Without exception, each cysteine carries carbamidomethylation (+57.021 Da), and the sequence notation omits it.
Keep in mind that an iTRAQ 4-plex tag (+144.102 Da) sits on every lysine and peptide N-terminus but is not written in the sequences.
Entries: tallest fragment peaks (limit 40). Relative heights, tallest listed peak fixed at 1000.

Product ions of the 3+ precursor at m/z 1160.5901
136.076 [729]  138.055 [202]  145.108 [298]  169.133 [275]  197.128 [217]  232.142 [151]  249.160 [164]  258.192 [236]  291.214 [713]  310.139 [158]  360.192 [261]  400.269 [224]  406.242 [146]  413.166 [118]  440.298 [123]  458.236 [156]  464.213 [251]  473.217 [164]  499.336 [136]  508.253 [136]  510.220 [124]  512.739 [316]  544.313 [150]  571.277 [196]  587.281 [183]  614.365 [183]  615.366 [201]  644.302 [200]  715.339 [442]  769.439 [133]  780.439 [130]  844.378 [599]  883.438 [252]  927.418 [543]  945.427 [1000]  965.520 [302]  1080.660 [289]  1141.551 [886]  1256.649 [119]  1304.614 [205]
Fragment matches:
* 291.214 = y(1)
* 406.242 = y(2)
* 780.439 = y(5)
* 965.520 = y(7)
* 1256.649 = y(10)
* 883.438 = y(15)++
* 232.142 = b(1)
* 458.236 = b(3)
* 587.281 = b(4)
* 644.302 = b(5)
* 715.339 = b(6)
* 844.378 = b(7)
* 945.427 = b(8)
* 1141.551 = b(10)
* 1304.614 = b(11)
* 927.418 = b(8)-H2O
* 169.133 = internal PV-CO
* 197.128 = internal PV
* 310.139 = internal PPD
* 360.192 = internal PVY
* 413.166 = internal PEEG
* 510.220 = internal PPDAE
* 544.313 = internal PVYLA
* 136.076 = Imm-Y
* 145.108 = whole tag
Match: SPEEGAETPVYLALLPPDAEGPHGQFVQDK 99%
Modified residues: only the fixed ones
Elemental formula: C151[13C]6H239N37[15N]2O50
Calculated monoisotopic mass: 3478.7500 Da
Error: -0.4 ppm
Observed mass: 3478.748 Da
Stretches of unproven order: P2-E3, P9-V10, L12-L15, P16-E20, G21-H23, G24-Q25, F26-Q28

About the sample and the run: Derived from Mus musculus. The sample: material: sperm; itraq mix: Cmtm4 knockout and wild type. Enzymatic digestion was performed using trypsin. Data acquired on Q Exactive.